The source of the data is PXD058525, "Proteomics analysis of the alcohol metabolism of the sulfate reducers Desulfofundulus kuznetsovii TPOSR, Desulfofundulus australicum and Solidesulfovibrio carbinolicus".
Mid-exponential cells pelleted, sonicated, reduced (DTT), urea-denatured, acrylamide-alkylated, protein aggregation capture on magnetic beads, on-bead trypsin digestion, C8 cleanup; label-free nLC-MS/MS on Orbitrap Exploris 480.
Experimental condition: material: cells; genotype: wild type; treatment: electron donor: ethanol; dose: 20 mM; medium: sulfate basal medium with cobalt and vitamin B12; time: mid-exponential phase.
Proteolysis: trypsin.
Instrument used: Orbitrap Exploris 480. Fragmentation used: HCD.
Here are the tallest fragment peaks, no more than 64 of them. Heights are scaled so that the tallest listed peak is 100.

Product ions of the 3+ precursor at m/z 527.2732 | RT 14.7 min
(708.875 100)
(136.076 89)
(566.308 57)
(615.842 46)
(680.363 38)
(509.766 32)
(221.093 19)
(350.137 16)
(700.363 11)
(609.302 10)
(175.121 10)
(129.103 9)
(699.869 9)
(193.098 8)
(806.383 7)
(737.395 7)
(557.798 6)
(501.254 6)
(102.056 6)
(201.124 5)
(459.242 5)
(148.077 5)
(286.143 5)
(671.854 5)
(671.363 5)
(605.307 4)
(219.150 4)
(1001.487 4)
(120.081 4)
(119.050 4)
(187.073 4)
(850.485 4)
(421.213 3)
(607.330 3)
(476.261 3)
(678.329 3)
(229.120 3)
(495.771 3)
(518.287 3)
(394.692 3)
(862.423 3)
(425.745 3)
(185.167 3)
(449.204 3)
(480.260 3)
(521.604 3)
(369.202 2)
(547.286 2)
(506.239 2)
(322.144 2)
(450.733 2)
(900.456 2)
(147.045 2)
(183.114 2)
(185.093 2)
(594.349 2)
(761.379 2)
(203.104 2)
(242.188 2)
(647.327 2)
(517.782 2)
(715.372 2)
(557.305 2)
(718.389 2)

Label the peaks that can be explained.
175.121 → y1 +R
459.242 → y7^2
509.766 → y8^2 +T
566.308 → y9^2 +I
615.842 → y10^2 +V
680.363 → y11^2 +E
708.875 → y12^2 +G
221.093 → b2 +YG
350.137 → b3 +E
449.204 → b4 +V
715.372 → y5-NH3
900.456 → y7-NH3
501.254 → y8-NH3^2
557.305 → y9-H2O^2
557.798 → y9-NH3^2
607.330 → y10-NH3^2
671.363 → y11-H2O^2
671.854 → y11-NH3^2
699.869 → y12-H2O^2
700.363 → y12-NH3^2
193.098 → a2
322.144 → a3
421.213 → a4
187.073 → int GE
201.124 → int EV-CO
229.120 → int EV
286.143 → int GEV
102.056 → immonium E
136.076 → immonium Y

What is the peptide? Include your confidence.
YGEVITNATHYRR - 0.99

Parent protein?
Glycosyltransferase (C3Y92_20040, A0A4V0YRF1, Solidesulfovibrio carbinolicus), residues 350 to 362.

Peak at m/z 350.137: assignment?
The ion at m/z 350.137 is b3, corresponding to the first 3 residues (YGE), charge 1+.

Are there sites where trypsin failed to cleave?
The missed-cleavage count is 1, with no cut after R12.